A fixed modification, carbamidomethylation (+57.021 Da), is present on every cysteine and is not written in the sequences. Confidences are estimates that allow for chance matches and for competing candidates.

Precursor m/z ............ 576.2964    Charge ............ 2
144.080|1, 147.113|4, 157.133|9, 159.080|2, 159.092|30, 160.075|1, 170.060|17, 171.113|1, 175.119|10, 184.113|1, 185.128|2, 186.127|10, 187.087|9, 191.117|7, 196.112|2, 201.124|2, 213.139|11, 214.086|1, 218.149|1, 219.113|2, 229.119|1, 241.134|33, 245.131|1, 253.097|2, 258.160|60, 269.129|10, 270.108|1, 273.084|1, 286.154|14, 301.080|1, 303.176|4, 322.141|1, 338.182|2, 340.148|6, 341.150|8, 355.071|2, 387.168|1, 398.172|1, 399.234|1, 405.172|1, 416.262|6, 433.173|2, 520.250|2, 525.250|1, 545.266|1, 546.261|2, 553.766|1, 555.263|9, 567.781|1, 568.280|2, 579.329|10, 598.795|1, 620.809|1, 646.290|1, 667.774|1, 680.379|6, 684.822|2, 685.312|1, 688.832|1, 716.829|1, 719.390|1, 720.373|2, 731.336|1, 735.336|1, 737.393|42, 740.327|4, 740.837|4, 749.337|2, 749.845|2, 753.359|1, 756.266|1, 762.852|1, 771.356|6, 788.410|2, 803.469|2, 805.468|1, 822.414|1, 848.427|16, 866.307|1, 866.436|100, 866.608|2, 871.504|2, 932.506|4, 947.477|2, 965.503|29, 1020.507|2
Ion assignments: {"159.092": "immonium W", "175.119": "y1+", "201.124": "int VE-CO", "229.119": "int VE", "258.160": "a2+", "286.154": "b2+", "303.176": "y2+", "322.141": "int GTY", "399.234": "y3-NH3+", "416.262": "y3+", "567.781": "precursor-NH3++", "579.329": "y4+", "680.379": "y5+", "720.373": "y6-NH3+", "737.393": "y6+", "848.427": "y7-H2O+", "866.436": "y7+", "965.503": "y8+"}
Possible peptides:
- WVEGTYIQR	0.99
Monoisotopic mass: 1150.5771 Da
Precursor mass error: +1.0 ppm
Intensity explained: 59%
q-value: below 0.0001
From protein: Cytochrome c oxidase accessory protein CcoG (B9G79_06240, A0A1Z3N6T7)
Organism: Bdellovibrio bacteriovorus
Precursor neutral mass: 1150.578 Da
Order not fixed by the main ion series: none

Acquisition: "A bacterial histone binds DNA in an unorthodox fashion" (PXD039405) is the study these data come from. Recorded for this sample: organism: Bdellovibrio bacteriovorus; material: cells; extract: whole cell extract; method: Q Exactive, HCD, 120 min gradient. For digestion, trypsin was used. Spectra were acquired by HCD fragmentation.